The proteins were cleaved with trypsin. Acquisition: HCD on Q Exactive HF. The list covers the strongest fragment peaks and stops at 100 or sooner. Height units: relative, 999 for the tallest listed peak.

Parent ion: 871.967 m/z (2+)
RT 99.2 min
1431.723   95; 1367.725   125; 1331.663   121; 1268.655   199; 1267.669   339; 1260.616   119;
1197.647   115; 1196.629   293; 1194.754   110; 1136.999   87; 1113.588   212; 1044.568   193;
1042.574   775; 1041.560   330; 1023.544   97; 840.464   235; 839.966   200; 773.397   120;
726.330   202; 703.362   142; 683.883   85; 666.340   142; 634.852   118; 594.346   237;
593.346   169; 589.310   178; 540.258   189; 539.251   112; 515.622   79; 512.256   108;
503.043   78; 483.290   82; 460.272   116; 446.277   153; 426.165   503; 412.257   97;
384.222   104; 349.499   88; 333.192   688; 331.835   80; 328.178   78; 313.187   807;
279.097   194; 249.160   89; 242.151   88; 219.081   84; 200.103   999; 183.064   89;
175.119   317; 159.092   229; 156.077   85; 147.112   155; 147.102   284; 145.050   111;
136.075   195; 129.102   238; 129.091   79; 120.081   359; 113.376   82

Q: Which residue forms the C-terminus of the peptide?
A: Arginine, symbol R.

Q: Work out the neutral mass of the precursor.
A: 1741.919 Da; that is (m/z − 1.00728) times 2.

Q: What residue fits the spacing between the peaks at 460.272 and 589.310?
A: For a gap of 129.038, the match is glutamate (E), with residue mass 129.043.

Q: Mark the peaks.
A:
- y1 +R, 175.119
- y3 +WV, 460.272
- y4 +E, 589.310
- y8, 1042.574
- y9 +A, 1113.588
- y10 +M(ox), 1260.616
- y11 +A, 1331.663
- y11++, 666.340
- b2 +AQ, 200.103
- b3 +L, 313.187
- b4 +V, 412.257
- b5 +A, 483.290
- precursor-CH4SO++, 839.966
- imm W, 159.092
- precursor-CH4SO++ 13C, 840.464

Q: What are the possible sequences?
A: AQLVAM(ox)APIKDEWVR 99%

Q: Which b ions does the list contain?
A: b2, b3, b4 and b5.

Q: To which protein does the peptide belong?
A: GPR1/FUN34/yaaH family protein (CHLRE_17g700750v5, A8IQG4), residues 24 to 38.